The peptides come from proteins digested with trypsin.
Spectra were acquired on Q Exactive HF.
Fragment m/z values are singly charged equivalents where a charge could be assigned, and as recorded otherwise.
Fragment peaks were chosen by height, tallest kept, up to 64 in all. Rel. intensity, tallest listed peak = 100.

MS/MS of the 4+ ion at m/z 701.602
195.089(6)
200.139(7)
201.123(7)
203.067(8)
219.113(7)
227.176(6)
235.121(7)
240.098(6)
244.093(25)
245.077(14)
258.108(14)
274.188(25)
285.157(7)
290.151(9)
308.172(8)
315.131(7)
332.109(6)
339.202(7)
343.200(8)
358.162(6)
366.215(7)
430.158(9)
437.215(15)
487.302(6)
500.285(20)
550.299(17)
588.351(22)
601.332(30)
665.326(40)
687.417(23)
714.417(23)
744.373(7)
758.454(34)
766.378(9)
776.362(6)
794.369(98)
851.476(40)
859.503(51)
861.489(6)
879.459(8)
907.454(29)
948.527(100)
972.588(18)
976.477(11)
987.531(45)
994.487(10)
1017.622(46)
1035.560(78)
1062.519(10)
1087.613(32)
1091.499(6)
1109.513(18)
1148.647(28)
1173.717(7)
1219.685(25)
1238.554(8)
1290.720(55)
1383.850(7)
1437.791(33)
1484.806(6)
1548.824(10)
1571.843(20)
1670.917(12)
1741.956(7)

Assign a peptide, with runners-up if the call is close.
HGIELDELSDEQFAAISPHLTPEVR [99%]

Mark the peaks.
mz,ion
274.19,y2
500.29,y4
601.33,y5
714.42,y6
851.48,y7
948.53,y8
1035.56,y9
1148.65,y10
1219.69,y11
1290.72,y12
1437.79,y13
195.09,b2
308.17,b3
437.22,b4
219.11,b4^2+
550.30,b5
665.33,b6
794.37,b7
907.45,b8
994.49,b9
1109.51,b10
1238.55,b11
1548.82,y14-17
776.36,b7-18
976.48,b9-18
1091.50,b10-18
766.38,a7
879.46,a8
201.12,int(LS)
203.07,int(SD)
235.12,int(PH)
240.10,int(EQ-18)
245.08,int(DE)
258.11,int(EQ)
290.15,int(FAA)
332.11,int(SDE)
343.20,int(AAIS)
358.16,int(ELD)

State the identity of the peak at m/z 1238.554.
The peak at m/z 1238.554 comes from b11, that is, the first 11 residues (HGIELDELSDE), charge 1+.